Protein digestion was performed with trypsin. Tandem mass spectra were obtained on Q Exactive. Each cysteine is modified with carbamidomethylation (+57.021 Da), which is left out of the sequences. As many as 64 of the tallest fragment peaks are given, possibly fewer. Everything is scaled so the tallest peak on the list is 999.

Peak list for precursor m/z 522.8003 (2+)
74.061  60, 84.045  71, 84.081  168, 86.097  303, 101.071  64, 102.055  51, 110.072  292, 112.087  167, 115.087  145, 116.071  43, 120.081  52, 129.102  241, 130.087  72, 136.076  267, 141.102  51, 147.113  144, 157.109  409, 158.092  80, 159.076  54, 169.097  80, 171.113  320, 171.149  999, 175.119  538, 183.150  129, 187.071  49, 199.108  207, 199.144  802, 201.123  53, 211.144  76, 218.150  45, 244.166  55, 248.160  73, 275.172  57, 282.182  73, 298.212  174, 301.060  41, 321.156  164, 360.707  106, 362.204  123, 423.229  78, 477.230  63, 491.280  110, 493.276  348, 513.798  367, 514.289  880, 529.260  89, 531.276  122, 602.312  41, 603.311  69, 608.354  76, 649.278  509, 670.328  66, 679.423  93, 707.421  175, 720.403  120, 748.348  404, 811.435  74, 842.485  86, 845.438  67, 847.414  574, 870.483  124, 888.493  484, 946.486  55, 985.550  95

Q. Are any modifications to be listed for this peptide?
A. No.

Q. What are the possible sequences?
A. RPAPVSVYR
Match confidence: 0.98

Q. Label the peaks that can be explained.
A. R-NH3 immonium 112.09, Y immonium 136.08, y1-H2O 157.11, y1-NH3 158.09, y1 175.12, y2-NH3 321.16, y6 2+ 360.71, precursor-H2O 2+ 513.80, precursor-NH3 2+ 514.29, b6 608.35, a7 679.42, b7 707.42, y6 720.40, a8 842.49, b8 870.48, y8 888.49

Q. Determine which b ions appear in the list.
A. b6, b7 and b8.

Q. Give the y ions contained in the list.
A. y1, y6 and y8.